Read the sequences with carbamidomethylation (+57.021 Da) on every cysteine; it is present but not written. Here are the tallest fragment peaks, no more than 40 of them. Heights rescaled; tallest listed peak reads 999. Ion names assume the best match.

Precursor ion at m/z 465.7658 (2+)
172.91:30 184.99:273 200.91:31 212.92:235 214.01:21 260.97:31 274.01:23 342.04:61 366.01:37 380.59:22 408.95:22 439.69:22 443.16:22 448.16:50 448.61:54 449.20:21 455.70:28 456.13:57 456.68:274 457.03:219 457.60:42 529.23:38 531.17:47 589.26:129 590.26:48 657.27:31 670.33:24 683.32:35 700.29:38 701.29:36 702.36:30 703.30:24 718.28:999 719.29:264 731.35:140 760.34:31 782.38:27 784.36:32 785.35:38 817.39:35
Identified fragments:
260.97,y2 +NK
589.26,y5 +TNL
718.28,y6 +E
817.39,y7 +V
212.92,b2 +LV
342.04,b3 +E
443.16,b4 +T
670.33,b6 +NL
784.36,b7 +N
700.29,y6-H2O
184.99,a2
529.23,a5
456.68,precursor-H2O²⁺
590.26,y5 13C
719.29,y6 13C
Sequences that fit:
  LVETNLNK (high, 99%)
Modified residues: none
Share of listed intensity explained: 69%
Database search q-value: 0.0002
Precursor neutral mass: 929.517 Da
Order not shown by the fragments: N5-L6

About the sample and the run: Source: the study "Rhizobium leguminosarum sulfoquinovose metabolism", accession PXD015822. The sample material stems from Rhizobium cf. leguminosarum. Recorded for this sample: material: whole cell lysate; treatment: sulfoquinovose. The protein sample was treated with trypsin for digestion. The instrument in this experiment was LTQ Orbitrap Elite; ions were fragmented by CID. Fragment m/z values are accurate only to about 0.5.